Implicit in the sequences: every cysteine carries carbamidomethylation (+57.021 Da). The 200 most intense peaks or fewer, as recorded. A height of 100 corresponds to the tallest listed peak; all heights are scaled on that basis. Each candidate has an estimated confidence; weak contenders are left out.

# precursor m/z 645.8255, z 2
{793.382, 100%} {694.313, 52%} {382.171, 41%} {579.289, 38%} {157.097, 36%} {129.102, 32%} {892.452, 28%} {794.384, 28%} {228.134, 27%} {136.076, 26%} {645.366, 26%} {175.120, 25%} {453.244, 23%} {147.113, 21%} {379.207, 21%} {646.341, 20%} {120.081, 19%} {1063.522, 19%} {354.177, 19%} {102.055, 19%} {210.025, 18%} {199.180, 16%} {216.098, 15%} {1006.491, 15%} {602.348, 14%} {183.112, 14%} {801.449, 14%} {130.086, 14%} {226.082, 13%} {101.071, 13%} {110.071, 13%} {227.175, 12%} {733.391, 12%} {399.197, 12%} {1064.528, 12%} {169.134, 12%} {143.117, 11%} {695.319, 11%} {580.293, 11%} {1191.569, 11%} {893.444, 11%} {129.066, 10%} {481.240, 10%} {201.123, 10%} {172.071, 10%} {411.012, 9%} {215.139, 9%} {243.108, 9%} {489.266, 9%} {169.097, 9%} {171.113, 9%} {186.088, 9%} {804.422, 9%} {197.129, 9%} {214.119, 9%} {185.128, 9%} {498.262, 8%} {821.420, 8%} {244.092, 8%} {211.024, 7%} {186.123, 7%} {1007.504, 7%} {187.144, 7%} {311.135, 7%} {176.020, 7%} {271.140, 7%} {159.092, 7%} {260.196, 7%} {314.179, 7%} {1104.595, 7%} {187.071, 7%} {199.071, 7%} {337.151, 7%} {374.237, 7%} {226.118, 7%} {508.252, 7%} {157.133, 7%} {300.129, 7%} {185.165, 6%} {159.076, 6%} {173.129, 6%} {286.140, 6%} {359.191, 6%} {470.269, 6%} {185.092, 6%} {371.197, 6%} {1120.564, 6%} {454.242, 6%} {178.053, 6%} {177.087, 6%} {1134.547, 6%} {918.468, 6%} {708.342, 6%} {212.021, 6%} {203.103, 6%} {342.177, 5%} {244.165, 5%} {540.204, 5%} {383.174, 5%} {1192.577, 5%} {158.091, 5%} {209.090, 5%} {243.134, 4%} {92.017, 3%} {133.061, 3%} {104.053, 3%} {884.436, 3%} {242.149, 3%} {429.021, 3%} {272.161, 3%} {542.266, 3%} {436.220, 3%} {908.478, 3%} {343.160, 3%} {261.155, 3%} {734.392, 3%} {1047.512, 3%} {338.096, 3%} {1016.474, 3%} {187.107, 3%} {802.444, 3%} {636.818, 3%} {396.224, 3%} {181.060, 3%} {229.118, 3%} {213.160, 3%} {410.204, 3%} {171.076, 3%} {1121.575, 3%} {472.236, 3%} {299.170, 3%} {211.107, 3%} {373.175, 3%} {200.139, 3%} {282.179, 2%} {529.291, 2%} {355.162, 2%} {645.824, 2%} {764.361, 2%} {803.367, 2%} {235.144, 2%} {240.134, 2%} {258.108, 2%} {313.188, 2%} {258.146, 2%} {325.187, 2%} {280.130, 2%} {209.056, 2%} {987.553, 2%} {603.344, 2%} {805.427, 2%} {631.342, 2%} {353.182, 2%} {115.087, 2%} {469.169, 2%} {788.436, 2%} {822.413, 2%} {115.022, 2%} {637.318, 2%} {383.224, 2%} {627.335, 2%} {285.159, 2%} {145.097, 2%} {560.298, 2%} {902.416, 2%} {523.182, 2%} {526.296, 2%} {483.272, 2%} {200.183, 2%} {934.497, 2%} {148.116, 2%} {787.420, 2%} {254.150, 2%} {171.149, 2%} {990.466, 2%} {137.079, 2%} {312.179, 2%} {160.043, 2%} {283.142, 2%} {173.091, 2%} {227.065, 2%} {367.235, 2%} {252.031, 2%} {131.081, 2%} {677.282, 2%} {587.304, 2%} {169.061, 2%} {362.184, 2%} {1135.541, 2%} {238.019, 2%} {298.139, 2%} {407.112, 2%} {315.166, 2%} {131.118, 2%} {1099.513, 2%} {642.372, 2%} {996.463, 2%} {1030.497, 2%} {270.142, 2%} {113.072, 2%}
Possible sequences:
1) VGAGNVVDAEGFR 99%
Chemical formula: C55H87N17O19 | Monoisotopic mass: 1289.6364 Da | Precursor error: +0.0 ppm | Explained intensity: 48% | Bond coverage: 11 of 12 | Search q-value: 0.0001 | Precursor neutral mass: 1289.636 Da
Fragment annotation:
101.071,int(GA-CO)
102.055,E immonium
120.081,F immonium
129.066,int(GA)
129.102,a2
157.097,b2
158.091,y1-NH3
159.076,int(DA-CO)
172.071,int(GN)
175.120,y1
186.088,int(GAG)
186.123,int(NV-CO)
187.071,int(DA)
200.139,a3
214.119,int(NV)
228.134,b3
243.108,int(AGN)
258.108,int(AEG)
271.140,int(GNV)
285.159,b4
286.140,int(VDA)
300.129,int(GAGN)
313.188,int(NVV)
342.177,int(AGNV)
362.184,y3-NH3
379.207,y3
382.171,b5-NH3
383.174,b5-NH3 isotope
399.197,b5
470.269,a6
481.240,b6-NH3
498.262,b6
508.252,y4
579.289,y5
580.293,y5 isotope
636.818,precursor-H2O++
637.318,precursor-H2O++ isotope
645.824,precursor++
677.282,y6-NH3
694.313,y6
695.319,y6 isotope
793.382,y7
794.384,y7 isotope
892.452,y8
1006.491,y9
1063.522,y10
1064.528,y10 isotope
1099.513,b12-NH3
1134.547,y11
1135.541,y11 isotope
1191.569,y12
1192.577,y12 isotope

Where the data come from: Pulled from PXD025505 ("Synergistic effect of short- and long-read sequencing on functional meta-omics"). Conditions of this sample: organism: human gut metagenome; material: feces; clinical group: healthy; extract: protein fraction from sequential DNA/RNA/protein extraction, in-gel tryptic digest. The proteins had been digested by trypsin. The mass spectrometer was Q Exactive HF.